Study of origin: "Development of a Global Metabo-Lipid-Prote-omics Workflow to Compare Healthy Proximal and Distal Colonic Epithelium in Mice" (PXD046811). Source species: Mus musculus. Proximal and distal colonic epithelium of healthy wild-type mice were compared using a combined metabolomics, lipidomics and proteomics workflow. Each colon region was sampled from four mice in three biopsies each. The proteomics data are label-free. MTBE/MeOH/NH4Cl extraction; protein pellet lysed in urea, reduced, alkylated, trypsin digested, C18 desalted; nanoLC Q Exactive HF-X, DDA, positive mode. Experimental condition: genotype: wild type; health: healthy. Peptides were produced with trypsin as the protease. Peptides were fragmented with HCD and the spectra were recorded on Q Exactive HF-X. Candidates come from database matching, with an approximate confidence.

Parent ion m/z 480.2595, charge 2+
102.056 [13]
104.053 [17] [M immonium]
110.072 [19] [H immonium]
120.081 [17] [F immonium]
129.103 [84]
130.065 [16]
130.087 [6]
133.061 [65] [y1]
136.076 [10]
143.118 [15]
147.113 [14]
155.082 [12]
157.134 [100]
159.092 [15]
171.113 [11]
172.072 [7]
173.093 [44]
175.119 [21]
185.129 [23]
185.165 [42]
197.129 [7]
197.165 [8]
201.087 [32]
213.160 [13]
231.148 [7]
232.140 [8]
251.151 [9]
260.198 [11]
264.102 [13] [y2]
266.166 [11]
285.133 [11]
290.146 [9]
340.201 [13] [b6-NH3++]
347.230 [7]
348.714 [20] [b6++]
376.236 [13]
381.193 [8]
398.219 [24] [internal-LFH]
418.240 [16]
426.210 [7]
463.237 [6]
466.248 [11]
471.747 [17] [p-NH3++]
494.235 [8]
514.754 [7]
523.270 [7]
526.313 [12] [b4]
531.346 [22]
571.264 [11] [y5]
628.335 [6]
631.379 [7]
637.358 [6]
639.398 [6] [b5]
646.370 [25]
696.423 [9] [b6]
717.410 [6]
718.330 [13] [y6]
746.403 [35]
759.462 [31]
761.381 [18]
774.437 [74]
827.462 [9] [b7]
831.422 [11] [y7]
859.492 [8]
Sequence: KLFHLGMN
Match confidence: almost certain
Elemental formula: C44H70N12O10S
Mass error: -1.5 ppm
Intensity explained: 24%
Backbone bonds with an ion: 7 of 7
Protein match: Sulfide:quinone oxidoreductase, mitochondrial (Sqor, Q9R112)
Location: 443-450
Precursor neutral mass: 958.504 Da